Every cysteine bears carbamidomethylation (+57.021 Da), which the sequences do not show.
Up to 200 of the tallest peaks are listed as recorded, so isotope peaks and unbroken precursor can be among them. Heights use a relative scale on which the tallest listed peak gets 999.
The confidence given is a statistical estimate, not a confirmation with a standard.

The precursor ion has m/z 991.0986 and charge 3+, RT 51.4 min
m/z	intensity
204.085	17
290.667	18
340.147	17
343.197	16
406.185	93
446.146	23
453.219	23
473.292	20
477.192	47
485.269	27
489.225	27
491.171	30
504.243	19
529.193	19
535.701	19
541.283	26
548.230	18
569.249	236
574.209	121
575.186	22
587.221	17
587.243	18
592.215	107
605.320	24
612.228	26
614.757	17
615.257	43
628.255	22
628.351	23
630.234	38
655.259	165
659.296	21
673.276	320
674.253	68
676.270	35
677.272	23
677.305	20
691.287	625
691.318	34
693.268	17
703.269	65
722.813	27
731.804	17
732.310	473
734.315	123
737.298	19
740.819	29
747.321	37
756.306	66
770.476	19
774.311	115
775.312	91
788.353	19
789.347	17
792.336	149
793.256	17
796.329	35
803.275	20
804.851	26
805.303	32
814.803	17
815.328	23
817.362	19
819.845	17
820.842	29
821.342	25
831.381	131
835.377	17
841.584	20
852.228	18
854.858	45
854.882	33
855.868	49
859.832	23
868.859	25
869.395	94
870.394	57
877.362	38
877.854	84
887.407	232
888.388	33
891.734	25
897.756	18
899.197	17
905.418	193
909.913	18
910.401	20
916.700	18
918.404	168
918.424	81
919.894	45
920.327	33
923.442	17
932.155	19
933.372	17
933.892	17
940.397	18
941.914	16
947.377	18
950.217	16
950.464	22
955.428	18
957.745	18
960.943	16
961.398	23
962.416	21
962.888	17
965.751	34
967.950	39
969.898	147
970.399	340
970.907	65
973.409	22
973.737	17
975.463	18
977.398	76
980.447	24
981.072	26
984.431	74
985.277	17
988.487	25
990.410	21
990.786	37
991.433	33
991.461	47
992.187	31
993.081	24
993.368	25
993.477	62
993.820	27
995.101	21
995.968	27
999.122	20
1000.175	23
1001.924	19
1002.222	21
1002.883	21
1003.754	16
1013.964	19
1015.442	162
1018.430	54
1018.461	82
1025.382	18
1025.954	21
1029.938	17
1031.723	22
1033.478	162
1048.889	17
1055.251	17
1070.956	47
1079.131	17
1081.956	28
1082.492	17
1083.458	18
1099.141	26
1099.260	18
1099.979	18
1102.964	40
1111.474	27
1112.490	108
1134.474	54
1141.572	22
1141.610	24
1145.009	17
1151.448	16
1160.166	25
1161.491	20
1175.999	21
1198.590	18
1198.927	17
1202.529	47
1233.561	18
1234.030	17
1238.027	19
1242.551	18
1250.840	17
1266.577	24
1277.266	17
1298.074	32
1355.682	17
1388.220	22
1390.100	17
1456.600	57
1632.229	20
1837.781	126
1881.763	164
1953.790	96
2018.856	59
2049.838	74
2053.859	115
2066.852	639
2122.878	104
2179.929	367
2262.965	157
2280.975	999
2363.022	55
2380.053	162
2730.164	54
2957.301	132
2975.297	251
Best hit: DSSSNTVTLQGQNM[+15.9949]QTEDTSVYYCAR [0.99]
Modified residues: oxidation on M14
Formula: C119H187N35O50S2
Calculated mass: 2970.2607 Da
Fragment matches:
internal TLQ: 343.20
y3: 406.19
b5: 491.17
y4: 569.25
b6-H2O: 574.21
b6-NH3: 575.19
b6: 592.22
b7-H2O: 673.28
b7-NH3: 674.25
b7: 691.29
y5: 732.31
b8: 792.34
y6: 831.38
y14 2+: 877.36
b9-H2O: 887.41
b9-NH3: 888.39
b9: 905.42
y7: 918.40
y16 2+: 969.90
b10: 1033.48
y18-NH3 2+: 1081.96
y9: 1134.47
y22 2+: 1298.07
b17: 1837.78
y15: 1881.76
y17-NH3: 2049.84
b19: 2053.86
y17: 2066.85
b20-H2O: 2122.88
y18: 2179.93
y19-H2O: 2262.97
y19: 2280.98
y20-NH3: 2363.02
y20: 2380.05

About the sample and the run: The peptides result from digestion with trypsin. Spectra from timsTOF Pro.